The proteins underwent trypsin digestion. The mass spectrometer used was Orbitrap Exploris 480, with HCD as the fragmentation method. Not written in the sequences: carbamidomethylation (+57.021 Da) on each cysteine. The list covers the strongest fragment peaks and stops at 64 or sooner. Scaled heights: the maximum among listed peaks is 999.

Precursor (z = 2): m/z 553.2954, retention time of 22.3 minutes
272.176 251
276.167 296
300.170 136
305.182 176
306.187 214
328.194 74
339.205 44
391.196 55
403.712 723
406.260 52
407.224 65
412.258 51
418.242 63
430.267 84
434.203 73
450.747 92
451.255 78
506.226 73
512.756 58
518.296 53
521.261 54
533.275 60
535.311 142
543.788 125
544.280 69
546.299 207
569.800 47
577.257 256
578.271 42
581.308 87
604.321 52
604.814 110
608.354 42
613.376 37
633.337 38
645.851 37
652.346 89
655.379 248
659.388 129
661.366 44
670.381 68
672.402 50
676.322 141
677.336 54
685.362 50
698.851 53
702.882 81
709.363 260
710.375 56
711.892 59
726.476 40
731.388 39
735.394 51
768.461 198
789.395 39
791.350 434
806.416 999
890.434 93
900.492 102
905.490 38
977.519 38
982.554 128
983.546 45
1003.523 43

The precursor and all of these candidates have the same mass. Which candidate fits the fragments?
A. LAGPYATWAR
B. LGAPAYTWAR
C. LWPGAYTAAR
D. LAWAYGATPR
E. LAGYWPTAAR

C

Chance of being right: 0.99
Peak annotations: 272.176 a2, 300.170 b2, 403.712 y8++, 418.242 y4, 581.308 y5, 652.346 y6, 709.363 y7, 789.395 b7, 806.416 y8